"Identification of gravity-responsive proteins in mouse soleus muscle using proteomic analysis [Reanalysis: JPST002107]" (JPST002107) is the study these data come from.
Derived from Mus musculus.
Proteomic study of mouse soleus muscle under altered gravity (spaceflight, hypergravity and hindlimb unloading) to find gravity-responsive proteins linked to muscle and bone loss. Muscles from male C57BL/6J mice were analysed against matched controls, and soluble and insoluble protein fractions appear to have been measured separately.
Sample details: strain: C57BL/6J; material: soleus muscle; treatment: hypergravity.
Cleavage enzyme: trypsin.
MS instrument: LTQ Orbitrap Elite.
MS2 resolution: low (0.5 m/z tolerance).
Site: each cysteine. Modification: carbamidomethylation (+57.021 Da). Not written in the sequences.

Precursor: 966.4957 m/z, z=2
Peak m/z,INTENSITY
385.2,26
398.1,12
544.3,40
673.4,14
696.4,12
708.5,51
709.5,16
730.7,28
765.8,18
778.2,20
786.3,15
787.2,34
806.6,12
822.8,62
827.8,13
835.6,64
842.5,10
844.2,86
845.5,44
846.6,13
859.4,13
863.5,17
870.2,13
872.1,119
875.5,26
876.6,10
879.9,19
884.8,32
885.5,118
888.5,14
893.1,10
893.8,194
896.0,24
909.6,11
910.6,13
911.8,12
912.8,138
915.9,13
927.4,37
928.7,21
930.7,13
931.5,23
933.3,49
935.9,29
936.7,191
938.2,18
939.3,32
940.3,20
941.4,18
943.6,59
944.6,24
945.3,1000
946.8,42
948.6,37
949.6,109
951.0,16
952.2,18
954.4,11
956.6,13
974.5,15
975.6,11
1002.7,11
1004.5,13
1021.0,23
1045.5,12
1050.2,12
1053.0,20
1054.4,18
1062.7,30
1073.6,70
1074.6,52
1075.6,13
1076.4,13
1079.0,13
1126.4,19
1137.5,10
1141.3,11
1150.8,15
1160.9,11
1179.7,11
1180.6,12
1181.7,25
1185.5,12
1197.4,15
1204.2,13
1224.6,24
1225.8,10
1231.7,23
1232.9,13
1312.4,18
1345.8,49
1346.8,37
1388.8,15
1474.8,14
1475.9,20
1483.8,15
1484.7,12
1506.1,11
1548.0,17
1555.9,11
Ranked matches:
#1 LRDWHHEVSAR(cit)ALNVQ [0.80]
#2 LRDWHHEVSARALN(deam)VQ [0.05]
The site of the modification is ambiguous.
Annotation, taking the likeliest candidate: y5 (544.3) | y11 (1224.6) | b3 (385.2) | b5 (708.5) | b6 (845.5) | b8 (1073.6) | b10 (1231.7) | b14++ (844.2) | b15++ (893.8) | b5 M+1 (709.5) | b6 M+1 (846.6) | b8 M+1 (1074.6)